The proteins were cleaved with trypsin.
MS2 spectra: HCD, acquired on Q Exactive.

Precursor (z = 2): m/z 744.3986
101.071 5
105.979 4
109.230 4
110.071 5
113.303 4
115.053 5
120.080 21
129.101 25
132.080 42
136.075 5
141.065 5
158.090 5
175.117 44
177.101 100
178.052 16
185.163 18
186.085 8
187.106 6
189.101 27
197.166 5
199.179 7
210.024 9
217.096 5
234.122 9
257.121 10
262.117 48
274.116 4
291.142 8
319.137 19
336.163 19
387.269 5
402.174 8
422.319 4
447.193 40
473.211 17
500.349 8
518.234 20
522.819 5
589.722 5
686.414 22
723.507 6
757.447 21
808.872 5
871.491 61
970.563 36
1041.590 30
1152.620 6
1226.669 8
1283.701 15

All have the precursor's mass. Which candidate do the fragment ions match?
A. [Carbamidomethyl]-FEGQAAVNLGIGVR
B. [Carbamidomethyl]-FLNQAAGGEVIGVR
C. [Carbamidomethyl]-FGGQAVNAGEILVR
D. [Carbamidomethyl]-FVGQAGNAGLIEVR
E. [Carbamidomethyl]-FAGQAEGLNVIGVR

Best fit: C

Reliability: 0.90
What each peak is:
101.071,Q immonium
120.080,F immonium
158.090,y1-NH3+
175.117,y1+
177.101,a1+
186.085,internal GQ
234.122,a2+
257.121,internal GQA
262.117,b2+
291.142,a3+
319.137,b3+
387.269,y3+
447.193,b4+
500.349,y4+
518.234,b5+
686.414,y6+
757.447,y7+
871.491,y8+
970.563,y9+
1041.590,y10+
1152.620,y11-NH3+
1226.669,y12+
1283.701,y13+